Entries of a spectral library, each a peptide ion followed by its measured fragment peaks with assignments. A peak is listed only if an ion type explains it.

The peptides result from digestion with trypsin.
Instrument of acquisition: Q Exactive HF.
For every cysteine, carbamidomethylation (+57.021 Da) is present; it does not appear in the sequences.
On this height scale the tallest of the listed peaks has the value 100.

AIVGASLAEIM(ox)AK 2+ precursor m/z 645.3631
mz 157.1339 intensity 100.0 = a2
mz 185.1289 intensity 86.6 = b2
mz 1006.5261 intensity 34.6 = y10
mz 157.0978 intensity 16.6 = internal VG
mz 878.4670 intensity 15.9 = y8
mz 1105.5945 intensity 15.3 = y11
mz 678.3509 intensity 13.8 = y6
mz 129.1027 intensity 13.1 = y1-18
mz 185.1643 intensity 12.9 = internal IV-28
mz 147.1133 intensity 9.8 = y1
mz 218.1503 intensity 9.1 = y2
mz 228.1346 intensity 8.6 = internal VGA
mz 791.4334 intensity 7.5 = y7
mz 949.5018 intensity 7.3 = y9
mz 201.1238 intensity 6.1 = y2-17
mz 284.1979 intensity 4.8 = b3
mz 341.2192 intensity 4.1 = b4
mz 130.0867 intensity 4.0 = y1-17
mz 213.1602 intensity 3.9 = internal IV
mz 200.1392 intensity 3.2 = y2-18
mz 102.0556 intensity 2.6 = immonium E
mz 216.0985 intensity 2.6 = internal GAS
mz 104.0534 intensity 2.5 = immonium M
mz 988.5140 intensity 2.5 = y10-18
mz 159.0767 intensity 2.3 = internal AS
Certainty: 0.99